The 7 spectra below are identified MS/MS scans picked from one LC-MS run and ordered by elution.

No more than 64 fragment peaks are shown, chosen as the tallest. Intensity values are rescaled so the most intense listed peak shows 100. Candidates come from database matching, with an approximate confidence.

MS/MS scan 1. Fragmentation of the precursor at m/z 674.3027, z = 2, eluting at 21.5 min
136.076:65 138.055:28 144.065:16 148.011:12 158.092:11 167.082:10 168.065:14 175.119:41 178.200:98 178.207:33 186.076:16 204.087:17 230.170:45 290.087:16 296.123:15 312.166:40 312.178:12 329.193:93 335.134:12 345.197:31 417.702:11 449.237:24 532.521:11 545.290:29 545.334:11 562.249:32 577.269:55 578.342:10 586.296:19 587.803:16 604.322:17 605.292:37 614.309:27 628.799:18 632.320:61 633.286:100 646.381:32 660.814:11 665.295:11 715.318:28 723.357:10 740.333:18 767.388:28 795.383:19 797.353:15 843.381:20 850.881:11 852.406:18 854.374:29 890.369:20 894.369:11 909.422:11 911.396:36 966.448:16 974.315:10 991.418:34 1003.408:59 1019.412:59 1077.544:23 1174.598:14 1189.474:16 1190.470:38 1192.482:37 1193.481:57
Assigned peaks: y1 at 175.119, y3 at 329.193, y6 at 715.318, y8 at 843.381, y9 at 1003.408, b1 at 345.197, b3 at 562.249, b4 at 633.286, b6 at 890.369, b7 at 1019.412, y1-NH3 at 158.092, y3-NH3 at 312.166, a4 at 605.292, a7 at 991.418, precursor-H2O++ at 665.295, cleaved tag at 230.170
Sequence: [TMT6plex]-DC[Carbamidomethyl]GAPC[Carbamidomethyl]EPGR
Certainty: firm, 99%
Other contenders: none close
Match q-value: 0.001
Organism: Mus musculus
Observed mass: 1346.591 Da
Order taken from the database: P5-C6, P8-G9
Apparently also in the isolation window: [TMT6plex]-GGSGGSYGGGGSGGGYGGGSGSR/3 at m/z 674.30, with b5 at 545.290, y7 at 577.269, b6 at 632.320, y8 at 740.333, b7 at 795.383, y9 at 797.353, b8 at 852.406, y10 at 854.374, b9 at 909.422, y11 at 911.396, b10 at 966.448

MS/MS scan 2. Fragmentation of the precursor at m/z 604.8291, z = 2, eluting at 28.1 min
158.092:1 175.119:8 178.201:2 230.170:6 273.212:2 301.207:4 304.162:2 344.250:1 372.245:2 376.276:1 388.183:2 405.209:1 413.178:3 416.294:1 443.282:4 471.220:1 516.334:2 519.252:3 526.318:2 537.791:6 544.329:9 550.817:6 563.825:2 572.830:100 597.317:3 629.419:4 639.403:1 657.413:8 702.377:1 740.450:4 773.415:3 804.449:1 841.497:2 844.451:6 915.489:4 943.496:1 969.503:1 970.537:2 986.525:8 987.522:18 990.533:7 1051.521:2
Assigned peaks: y1 at 175.119, y2 at 304.162, y3 at 405.209, b1 at 301.207, b2 at 372.245, b3 at 443.282, b4 at 544.329, b5 at 657.413, b6 at 804.449, y1-NH3 at 158.092, y3-NH3 at 388.183, y6-CH4SO at 702.377, y7-CH4SO at 773.415, y8-CH4SO at 844.451, b4-H2O at 526.318, b5-H2O at 639.403, b6-CH4SO at 740.450, b7-CH4SO at 841.497, b8-CH4SO at 970.537, a1 at 273.212, a2 at 344.250, a4 at 516.334, a5 at 629.419, precursor-CH4SO++ at 572.830, cleaved tag at 230.170
Sequence: [TMT6plex]-AAATLM[Oxidation]TER
Certainty: firm, 99%
Other contenders: none close
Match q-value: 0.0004
Organism: Mus musculus
Observed mass: 1207.644 Da
Order taken from the database: none

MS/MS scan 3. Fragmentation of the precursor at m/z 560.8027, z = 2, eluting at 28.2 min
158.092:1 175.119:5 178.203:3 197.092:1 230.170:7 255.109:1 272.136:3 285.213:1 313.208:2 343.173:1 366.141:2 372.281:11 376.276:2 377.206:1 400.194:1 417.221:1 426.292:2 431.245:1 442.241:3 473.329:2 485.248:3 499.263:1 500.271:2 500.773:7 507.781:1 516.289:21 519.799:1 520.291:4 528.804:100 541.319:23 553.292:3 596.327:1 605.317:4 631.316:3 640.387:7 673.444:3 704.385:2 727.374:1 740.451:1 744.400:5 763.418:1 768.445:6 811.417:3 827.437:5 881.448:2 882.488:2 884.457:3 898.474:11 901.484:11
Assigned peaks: y1 at 175.119, y3 at 417.221, y4 at 516.289, y5 at 631.316, y6 at 744.400, b1 at 377.206, b3 at 605.317, b4 at 704.385, y1-NH3 at 158.092, y2-NH3 at 272.136, y3-NH3 at 400.194, y4-NH3 at 499.263, y6-NH3 at 727.374, b2-CH4SO at 426.292, b3-CH4SO at 541.319, b4-CH4SO at 640.387, b5-CH4SO at 768.445, b6-CH4SO at 882.488, precursor-CH4SO++ at 528.804, cleaved tag at 230.170
Sequence: [TMT6plex]-M[Oxidation]IDVQNR
Certainty: firm, 99%
Other contenders: none close
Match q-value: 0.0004
Organism: Mus musculus
Observed mass: 1119.591 Da
Order taken from the database: Q5-N6

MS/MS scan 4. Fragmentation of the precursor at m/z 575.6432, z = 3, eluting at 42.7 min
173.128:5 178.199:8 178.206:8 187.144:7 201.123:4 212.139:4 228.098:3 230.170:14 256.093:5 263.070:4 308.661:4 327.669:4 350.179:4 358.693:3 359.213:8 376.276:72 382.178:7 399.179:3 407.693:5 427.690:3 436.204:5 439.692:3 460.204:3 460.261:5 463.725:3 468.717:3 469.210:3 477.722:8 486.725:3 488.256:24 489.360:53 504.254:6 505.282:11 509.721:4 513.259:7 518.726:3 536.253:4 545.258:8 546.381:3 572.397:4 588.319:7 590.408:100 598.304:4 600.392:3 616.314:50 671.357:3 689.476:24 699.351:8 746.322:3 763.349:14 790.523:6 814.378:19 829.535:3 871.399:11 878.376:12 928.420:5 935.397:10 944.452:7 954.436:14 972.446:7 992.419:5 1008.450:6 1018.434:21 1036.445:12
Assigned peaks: y1 at 376.276, y2 at 489.360, y3 at 590.408, y4 at 689.476, y5 at 790.523, b1 at 359.213, b2 at 488.256, b3 at 616.314, b4 at 763.349, b5 at 878.376, b6 at 935.397, b7 at 1036.445, y3-H2O at 572.397, y6-H2O at 829.535, b3-H2O at 598.304, b4-CH4SO at 699.351, b4-NH3 at 746.322, b5-CH4SO at 814.378, b6-CH4SO at 871.399, b7-CH4SO at 972.446, b7-H2O at 1018.434, a2 at 460.261, a3 at 588.319, a7 at 1008.450, int. TV-CO at 173.128, int. TV at 201.123, int. M[Oxidation]D at 263.070, cleaved tag at 230.170
Sequence: [TMT6plex]-EEQM[Oxidation]DGTVTLK[TMT6plex]
Certainty: firm, 99%
Other contenders: none close
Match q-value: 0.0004
Organism: Mus musculus
Observed mass: 1723.908 Da
Order taken from the database: none

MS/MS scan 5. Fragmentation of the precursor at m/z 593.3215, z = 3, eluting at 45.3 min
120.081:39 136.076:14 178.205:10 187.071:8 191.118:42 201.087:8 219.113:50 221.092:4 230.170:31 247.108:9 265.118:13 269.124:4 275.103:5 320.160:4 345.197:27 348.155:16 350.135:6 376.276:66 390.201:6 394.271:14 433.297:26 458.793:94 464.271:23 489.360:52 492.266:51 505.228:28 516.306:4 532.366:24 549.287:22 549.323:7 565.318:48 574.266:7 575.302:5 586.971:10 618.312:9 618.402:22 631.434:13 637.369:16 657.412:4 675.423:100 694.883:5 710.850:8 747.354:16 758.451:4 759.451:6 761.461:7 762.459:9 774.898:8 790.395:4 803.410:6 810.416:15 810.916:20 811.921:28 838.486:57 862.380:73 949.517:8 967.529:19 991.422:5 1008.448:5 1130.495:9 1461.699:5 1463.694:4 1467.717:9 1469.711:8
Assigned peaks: y1 at 376.276, y2 at 433.297, y3 at 532.366, y4 at 631.434, y5++ at 394.271, y6++ at 458.793, y7++ at 516.306, y9++ at 637.369, y10++ at 694.883, b1 at 390.201, b2 at 505.228, b3 at 618.312, b4 at 747.354, b5 at 862.380, b6 at 991.422, b7++ at 574.266, b7-NH3 at 1130.495, cleaved tag at 230.170
Sequence: [TMT6plex]-C[Carbamidomethyl]DLEDERVVGK[TMT6plex]
Certainty: firm, 99%
Other contenders: none close
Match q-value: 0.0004
Observed mass: 1776.943 Da
Order taken from the database: none

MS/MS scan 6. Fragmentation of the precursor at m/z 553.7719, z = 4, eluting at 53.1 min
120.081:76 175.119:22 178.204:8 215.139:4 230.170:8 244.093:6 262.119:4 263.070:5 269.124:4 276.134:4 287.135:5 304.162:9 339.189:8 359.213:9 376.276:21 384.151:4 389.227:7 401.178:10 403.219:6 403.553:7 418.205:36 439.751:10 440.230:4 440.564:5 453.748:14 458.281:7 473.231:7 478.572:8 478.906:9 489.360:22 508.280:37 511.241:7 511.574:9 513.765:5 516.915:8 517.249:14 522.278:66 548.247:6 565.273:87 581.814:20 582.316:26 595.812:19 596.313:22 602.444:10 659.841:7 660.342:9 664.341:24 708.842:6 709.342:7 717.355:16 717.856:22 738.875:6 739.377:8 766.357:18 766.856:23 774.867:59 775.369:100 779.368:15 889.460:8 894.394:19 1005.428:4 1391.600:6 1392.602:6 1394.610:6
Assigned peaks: y1 at 175.119, y2 at 304.162, y3 at 418.205, y4 at 565.273, y5 at 664.341, y6 at 779.368, y7 at 894.394, b1 at 359.213, b2 at 458.281, b4++ at 389.227, b5++ at 453.748, b6++ at 522.278, b7++ at 595.812, b8++ at 659.841, b8+++ at 440.230, b9++ at 717.355, b9+++ at 478.572, b10++ at 774.867, b10+++ at 516.915, y2-NH3 at 287.135, y3-NH3 at 401.178, y4-NH3 at 548.247, y8-NH3 at 1005.428, b5-NH3 at 889.460, b6-NH3++ at 513.765, b9-NH3++ at 708.842, b10-NH3++ at 766.357, int. QD at 244.093, int. FN at 262.119, int. FQ at 276.134, imm(F) at 120.081, cleaved tag at 230.170, b8+++ isotope at 440.564, b9+++ isotope at 478.906, b10+++ isotope at 517.249, b7++ isotope at 596.313, b8++ isotope at 660.342, b9-NH3++ isotope at 709.342, b9++ isotope at 717.856, b10-NH3++ isotope at 766.856, b10++ isotope at 775.369
Sequence: [TMT6plex]-EVYREHFQDDVFNER
Certainty: firm, 99%
Other contenders: none close
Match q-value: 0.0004
Organism: Mus musculus
Observed mass: 2211.058 Da
Order taken from the database: Y3-R4

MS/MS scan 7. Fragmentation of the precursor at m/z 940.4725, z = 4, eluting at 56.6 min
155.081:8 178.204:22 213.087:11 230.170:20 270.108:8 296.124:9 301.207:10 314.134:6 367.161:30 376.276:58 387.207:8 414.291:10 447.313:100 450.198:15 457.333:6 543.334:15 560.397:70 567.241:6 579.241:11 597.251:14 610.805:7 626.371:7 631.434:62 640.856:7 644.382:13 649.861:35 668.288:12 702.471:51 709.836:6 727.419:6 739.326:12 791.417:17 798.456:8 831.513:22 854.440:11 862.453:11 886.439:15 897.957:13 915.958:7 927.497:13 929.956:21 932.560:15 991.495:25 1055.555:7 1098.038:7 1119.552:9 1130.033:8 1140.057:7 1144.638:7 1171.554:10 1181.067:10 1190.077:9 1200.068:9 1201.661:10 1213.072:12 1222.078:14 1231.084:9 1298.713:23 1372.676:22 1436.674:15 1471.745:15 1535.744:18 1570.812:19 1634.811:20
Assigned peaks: y1 at 376.276, y2 at 447.313, y3 at 560.397, y4 at 631.434, y5 at 702.471, y6 at 831.513, y7 at 932.560, y9 at 1144.638, y10 at 1201.661, y11 at 1298.713, y11++ at 649.861, b1 at 301.207, b2 at 414.291, b3 at 543.334, b4 at 644.382, b5 at 791.417, b6 at 862.453, b7 at 991.495, b8 at 1119.552, b11 at 1436.674, b12 at 1535.744, b13 at 1634.811, b14++ at 886.439, b15++ at 929.956, b19++ at 1130.033, b21++ at 1231.084, y11-H2O++ at 640.856, b4-H2O at 626.371, b5-CH4SO at 727.419, b6-CH4SO at 798.456, b7-CH4SO at 927.497, b8-CH4SO at 1055.555, b11-CH4SO at 1372.676, b12-CH4SO at 1471.745, b13-CH4SO at 1570.812, b20-H2O++ at 1171.554, b21-H2O++ at 1222.078, int. PG at 155.081, int. PD at 213.087, int. GPD at 270.108, int. PDT-H2O at 296.124, int. PDT at 314.134, int. PGPD at 367.161, int. PGPDTE at 597.251, cleaved tag at 230.170
Sequence: [TMT6plex]-ALETM[Oxidation]AEQTTDVVHSPSTDTTPGPDTEAALAK[TMT6plex]
Certainty: firm, 99%
Other contenders: none close
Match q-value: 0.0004
Organism: Mus musculus
Observed mass: 3757.861 Da
Order taken from the database: T9-D11, P16-D19, P24-D25

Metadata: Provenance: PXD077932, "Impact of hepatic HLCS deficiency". Origin (species): Mus musculus. Sample conditions: run type: fraction series; material: liver; genotype: Hlcs floxed; time: 24 h fasted; tmt mix: eGFP-injected control and iCre-injected Hlcs liver knockout; fraction: 21. The proteins were cleaved with trypsin. Instrument and fragmentation method: Orbitrap Fusion Lumos, HCD.